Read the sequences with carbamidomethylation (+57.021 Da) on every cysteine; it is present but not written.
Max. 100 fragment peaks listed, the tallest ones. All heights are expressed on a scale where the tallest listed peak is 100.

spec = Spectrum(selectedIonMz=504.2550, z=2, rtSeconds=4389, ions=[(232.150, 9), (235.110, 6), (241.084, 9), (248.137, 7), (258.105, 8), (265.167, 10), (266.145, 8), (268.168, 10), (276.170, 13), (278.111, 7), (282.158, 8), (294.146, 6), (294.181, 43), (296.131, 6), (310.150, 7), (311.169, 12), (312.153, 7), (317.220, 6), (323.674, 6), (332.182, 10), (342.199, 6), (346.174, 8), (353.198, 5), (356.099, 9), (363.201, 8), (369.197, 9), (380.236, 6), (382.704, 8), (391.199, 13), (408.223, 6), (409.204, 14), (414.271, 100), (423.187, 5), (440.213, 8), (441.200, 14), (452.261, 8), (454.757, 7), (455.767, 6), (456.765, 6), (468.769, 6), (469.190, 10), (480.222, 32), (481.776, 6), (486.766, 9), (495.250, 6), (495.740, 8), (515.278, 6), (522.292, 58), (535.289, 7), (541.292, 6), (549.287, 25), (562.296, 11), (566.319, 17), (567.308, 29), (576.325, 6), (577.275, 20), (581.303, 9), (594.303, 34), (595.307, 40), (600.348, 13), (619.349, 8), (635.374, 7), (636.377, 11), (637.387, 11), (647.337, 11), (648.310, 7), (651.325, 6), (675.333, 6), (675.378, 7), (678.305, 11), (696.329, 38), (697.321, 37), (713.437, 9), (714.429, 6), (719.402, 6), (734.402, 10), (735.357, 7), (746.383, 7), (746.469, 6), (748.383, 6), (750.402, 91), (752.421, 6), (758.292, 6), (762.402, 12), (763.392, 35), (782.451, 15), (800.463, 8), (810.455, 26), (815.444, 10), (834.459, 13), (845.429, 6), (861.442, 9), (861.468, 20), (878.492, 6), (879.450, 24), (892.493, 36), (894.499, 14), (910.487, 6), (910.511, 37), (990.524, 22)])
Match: QEDLLDFK
Confidence: 0.99
Other possibilities: none
Mods: none | Monoisotopic mass: 1006.4971 Da | Error: -1.7 ppm | Cleavages seen: 6 of 7 | From protein: Lipoprotein (SAMN05444388_106112, A0A1M5PZC4) | Protein's organism: Flavobacterium johnsoniae | Observed mass: 1006.495 Da | Peptide ends: one end was not made by the enzyme | Order not shown by the fragments: F7-K8
Peak labels: 241.084: b2-NH3 | 258.105: b2 | 276.170: y2-H2O | 294.181: y2 | 342.199: internal DLL | 391.199: y3-H2O | 409.204: y3 | 469.190: b4-NH3 | 495.250: p-H2O²⁺ | 495.740: p-NH3²⁺ | 522.292: y4 | 581.303: b5-H2O | 635.374: y5 | 696.329: b6-H2O | 750.402: y6 | 861.442: y7-H2O | 879.450: y7

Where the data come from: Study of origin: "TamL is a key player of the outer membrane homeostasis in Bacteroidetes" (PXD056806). The biological material was derived from Flavobacterium johnsoniae. Sample conditions: medium: CYE medium. The proteins were cleaved with trypsin. The data come from timsTOF Pro.